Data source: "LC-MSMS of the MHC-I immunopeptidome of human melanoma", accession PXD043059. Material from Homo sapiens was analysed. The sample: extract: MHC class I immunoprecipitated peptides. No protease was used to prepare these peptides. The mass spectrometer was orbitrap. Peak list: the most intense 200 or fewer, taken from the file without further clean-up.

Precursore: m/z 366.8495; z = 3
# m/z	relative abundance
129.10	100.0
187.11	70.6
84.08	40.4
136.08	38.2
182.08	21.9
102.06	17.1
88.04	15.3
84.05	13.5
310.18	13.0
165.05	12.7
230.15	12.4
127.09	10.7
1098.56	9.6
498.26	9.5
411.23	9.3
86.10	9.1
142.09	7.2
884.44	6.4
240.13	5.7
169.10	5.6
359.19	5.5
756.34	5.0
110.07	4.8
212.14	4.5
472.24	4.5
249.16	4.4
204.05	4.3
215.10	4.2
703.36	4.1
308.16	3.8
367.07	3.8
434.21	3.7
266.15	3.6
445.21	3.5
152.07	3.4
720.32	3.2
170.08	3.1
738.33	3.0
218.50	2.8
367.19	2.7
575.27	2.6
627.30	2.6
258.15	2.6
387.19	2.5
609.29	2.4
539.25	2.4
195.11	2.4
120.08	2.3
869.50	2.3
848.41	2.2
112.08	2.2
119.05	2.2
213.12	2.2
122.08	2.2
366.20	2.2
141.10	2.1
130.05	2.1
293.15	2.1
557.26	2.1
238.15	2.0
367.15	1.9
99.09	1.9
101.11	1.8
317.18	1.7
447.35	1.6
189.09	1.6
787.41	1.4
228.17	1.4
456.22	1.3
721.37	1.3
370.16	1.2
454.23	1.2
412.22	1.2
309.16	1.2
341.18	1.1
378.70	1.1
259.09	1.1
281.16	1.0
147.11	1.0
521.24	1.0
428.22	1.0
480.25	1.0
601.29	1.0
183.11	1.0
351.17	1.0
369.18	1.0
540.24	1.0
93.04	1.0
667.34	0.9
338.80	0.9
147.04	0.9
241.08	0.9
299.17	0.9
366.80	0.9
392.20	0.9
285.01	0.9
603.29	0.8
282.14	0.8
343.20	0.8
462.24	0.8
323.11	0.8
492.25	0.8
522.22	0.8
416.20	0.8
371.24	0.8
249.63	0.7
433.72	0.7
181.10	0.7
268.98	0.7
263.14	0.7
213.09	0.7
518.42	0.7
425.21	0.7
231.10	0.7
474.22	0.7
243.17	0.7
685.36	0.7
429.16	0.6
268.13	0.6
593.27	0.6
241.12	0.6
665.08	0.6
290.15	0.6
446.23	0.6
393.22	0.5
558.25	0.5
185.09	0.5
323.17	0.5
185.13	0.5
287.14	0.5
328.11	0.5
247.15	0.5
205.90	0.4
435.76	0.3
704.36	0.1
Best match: DVKEESTKY
P(correct): 99%
Other possibilities: none
Monoisotopic mass: 1097.5241 Da
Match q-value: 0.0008
What each peak is:
84.05 imm(E-H2O)
84.08 imm(K-NH3)
88.04 a1
101.11 imm(K)
102.06 imm(E)
136.08 imm(Y)
182.08 y1
187.11 a2
215.10 b2
241.12 y4-NH3++
249.63 y4++
293.15 y2-NH3
299.17 internal STK-H2O
310.18 y2
317.18 internal STK
343.20 b3
369.18 internal KEE-H2O
370.16 y6-NH3++
387.19 internal KEE
393.22 y3-H2O
411.23 y3
433.72 y7-H2O++
434.21 y7-NH3++
446.23 internal ESTK
454.23 b4-H2O
472.24 b4
474.22 internal KEES
480.25 y4-H2O
492.25 y8++
498.26 y4
601.29 b5
609.29 y5-H2O
627.30 y5
738.33 y6-H2O
756.34 y6
884.44 y7